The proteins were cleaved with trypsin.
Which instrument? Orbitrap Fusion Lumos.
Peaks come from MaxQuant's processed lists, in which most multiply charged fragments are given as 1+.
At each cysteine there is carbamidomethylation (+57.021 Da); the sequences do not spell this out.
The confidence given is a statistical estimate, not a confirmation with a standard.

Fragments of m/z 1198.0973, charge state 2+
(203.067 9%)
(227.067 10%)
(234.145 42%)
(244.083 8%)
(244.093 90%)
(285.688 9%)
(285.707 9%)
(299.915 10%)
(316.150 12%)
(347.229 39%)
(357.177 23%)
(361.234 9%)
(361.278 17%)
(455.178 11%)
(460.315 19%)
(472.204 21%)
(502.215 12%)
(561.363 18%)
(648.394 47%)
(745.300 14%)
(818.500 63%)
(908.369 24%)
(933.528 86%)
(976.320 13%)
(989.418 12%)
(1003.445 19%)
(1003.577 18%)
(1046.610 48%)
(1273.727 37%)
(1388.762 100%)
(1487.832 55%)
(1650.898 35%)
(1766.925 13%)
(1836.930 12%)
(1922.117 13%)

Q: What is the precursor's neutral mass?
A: That works out to 2394.180 Da: (m/z − 1.00728) × 2.

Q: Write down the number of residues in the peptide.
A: 22 residues.

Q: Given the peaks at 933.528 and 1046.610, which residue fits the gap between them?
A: The gap comes to 113.082. The residue that fits is leucine or isoleucine (L/I), residue mass 113.084.

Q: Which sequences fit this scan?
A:
* DQLDSADYVDNLIDGLSTILSK 99%

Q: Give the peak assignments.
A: 234.15 y2; 347.23 y3; 460.32 y4; 561.36 y5; 648.39 y6; 818.50 y8; 933.53 y9; 1046.61 y10; 1273.73 y12; 1388.76 y13; 1487.83 y14; 1650.90 y15; 244.09 b2; 357.18 b3; 472.20 b4; 745.30 b7; 908.37 b8; 227.07 b2-NH3; 455.18 b4-NH3; 989.42 b9-H2O; 203.07 internal DS; 316.15 internal LDS

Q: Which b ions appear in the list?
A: b2, b3, b4, b7 and b8.

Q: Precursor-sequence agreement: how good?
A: Calculated m/z: 1198.0974; error: -0.1 ppm.

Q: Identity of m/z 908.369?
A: Peak at m/z 908.369, assigned b8: the first 8 residues (DQLDSADY), charge 1+.